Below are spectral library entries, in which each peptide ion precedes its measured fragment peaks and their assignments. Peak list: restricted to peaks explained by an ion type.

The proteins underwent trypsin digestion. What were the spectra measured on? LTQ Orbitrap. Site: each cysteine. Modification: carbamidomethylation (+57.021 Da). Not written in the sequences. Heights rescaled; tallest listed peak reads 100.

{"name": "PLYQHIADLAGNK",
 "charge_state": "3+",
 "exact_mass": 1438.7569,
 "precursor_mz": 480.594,
 "peaks": [[110.071,65,"immonium H"],[129.102,90,"y1-H2O"],[136.076,97,"immonium Y"],[147.113,33,"y1"],[183.150,100,"a2"],[211.144,54,"b2"],[300.159,27,"y6-H2O++"],[374.209,33,"b3"],[429.189,41,"internal YQH"],[469.745,84,"b8++"],[617.332,38,"y6"],[639.323,63,"b5"],[688.363,98,"y7"],[801.460,37,"y8"],[938.497,36,"y9"]]}
ID confidence: almost certain

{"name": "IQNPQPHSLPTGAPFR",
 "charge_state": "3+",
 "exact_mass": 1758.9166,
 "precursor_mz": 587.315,
 "peaks": [[175.121,15,"y1"],[225.129,10,"b2-NH3"],[226.120,23,"internal GAP"],[242.153,29,"b2"],[340.162,13,"internal QNP"],[419.248,16,"y3"],[547.299,16,"y5"],[581.300,14,"b5"],[590.324,30,"y11++"],[702.870,25,"y13++"],[745.391,80,"y7"],[759.911,17,"y14++"],[815.419,32,"b7"],[945.538,51,"y9"],[1179.635,100,"y11"]]}
ID confidence: almost certain